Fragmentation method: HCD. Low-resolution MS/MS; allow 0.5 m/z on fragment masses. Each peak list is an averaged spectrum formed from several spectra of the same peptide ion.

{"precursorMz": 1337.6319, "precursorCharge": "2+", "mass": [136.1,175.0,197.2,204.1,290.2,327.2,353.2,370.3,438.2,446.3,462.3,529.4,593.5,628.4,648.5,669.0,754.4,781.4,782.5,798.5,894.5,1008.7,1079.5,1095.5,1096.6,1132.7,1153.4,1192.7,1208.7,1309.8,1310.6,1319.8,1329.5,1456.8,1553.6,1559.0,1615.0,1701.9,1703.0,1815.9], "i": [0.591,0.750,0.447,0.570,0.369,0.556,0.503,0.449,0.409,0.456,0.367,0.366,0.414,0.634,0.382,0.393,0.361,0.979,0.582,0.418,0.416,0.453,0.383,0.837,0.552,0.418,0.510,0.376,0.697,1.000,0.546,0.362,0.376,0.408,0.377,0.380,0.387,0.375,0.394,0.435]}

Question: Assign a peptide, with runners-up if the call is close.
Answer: QLQPNDYNSGTFTLSNLGMFGVDR
Estimated probability: 0.99

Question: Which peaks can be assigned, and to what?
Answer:
| m/z | ion |
|---|---|
| 136.1 | Imm-Y |
| 290.2 | y2 |
| 370.3 | b3 |
| 446.3 | y4 |
| 593.5 | y5 |
| 781.4 | y7 |
| 782.5 | y7 isotope |
| 894.5 | y8 |
| 1008.7 | y9 |
| 1095.5 | y10 |
| 1096.6 | y10 isotope |
| 1153.4 | y21++ |
| 1208.7 | y11 |
| 1309.8 | y12 |
| 1310.6 | y12 isotope |
| 1456.8 | y13 |
| 1615.0 | y15 |
| 1701.9 | y16 |
| 1703.0 | y16 isotope |
| 1815.9 | y17 |

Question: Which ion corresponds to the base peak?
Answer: m/z: 1309.8 | Ion: y12 | Description: the last 12 residues (TLSNLGMFGVDR), charge 1+